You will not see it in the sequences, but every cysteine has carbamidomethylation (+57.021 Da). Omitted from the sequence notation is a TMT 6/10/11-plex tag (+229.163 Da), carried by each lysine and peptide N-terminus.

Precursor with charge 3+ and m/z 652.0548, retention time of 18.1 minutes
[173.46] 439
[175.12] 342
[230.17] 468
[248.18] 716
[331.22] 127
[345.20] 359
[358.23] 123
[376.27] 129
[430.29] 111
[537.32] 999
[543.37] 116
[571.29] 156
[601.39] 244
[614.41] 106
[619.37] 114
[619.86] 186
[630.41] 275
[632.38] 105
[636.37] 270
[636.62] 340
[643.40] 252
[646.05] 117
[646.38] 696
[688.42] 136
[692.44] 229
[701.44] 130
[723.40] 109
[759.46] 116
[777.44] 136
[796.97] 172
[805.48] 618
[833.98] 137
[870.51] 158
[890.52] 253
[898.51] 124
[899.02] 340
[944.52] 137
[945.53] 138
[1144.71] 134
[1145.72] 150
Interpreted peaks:
175.12  y1
230.17  whole tag
345.20  b1
537.32  y12 3+
571.29  b3
646.05  p-H2O 3+
646.38  p-NH3 3+
692.44  y10 2+
777.44  b10 2+
796.97  y12-NH3 2+
805.48  y12 2+
833.98  b11 2+
870.51  y8
890.52  b12 2+
Suggested sequence: DPEKRPTAAELLR
Chance of being right: 98%
Mods: only the fixed ones; Molecular formula: C80[13C]8H150N22[15N]2O25; Theoretical neutral mass: 1953.1413 Da; Share of listed intensity explained: 48%; Cleavages seen: 6 of 12; Observed mass: 1953.143 Da

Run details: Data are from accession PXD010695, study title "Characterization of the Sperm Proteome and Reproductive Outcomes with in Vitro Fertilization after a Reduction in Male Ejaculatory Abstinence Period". This one is from Homo sapiens. Sperm proteins digested with trypsin; label-free LC-MS/MS proteomics and analysis of lysine modifications (trimethyl, butyryl, propionyl, malonyl). Sample details: material: sperm from semen; clinical group: normal. enzyme=trypsin. Fragmentation was carried out by HCD, with Orbitrap Fusion as the instrument.